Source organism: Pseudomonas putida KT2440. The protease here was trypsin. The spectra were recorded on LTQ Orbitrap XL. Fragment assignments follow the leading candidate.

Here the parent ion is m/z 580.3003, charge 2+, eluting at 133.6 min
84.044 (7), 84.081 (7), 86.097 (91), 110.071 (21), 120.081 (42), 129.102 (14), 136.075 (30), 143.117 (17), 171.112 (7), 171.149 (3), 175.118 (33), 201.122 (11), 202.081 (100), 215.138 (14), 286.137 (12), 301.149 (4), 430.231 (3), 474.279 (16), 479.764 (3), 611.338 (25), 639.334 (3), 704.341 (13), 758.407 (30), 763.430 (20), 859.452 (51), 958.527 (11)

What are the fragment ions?
175.118: y1
474.279: y3
611.338: y4
758.407: y5
859.452: y6
430.231: y6^2
958.527: y7
479.764: y7^2
202.081: b2
301.149: b3
201.122: internal VT
86.097: immonium L/I
110.071: immonium H
120.081: immonium F

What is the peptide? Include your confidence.
  SNVTFHWLR: 90%